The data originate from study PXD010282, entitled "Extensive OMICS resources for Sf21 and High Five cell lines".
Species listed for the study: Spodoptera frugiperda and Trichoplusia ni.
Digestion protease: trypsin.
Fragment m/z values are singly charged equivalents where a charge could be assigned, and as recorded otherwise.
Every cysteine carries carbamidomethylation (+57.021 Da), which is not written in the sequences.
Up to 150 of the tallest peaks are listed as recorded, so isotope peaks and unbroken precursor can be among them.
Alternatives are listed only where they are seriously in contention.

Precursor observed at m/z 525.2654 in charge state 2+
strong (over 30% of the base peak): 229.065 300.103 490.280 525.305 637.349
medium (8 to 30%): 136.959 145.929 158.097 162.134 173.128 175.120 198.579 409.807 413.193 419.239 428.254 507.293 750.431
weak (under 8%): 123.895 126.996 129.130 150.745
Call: MN(-nh3)ALFAPFR (prob. 75%)
Measured neutral mass: 1048.516 Da
Annotation: y1 at 175.120, b2 at 229.065, b3 at 300.103, b4 at 413.193, y3 at 419.239, y4 at 490.280, y5 at 637.349, y6 at 750.431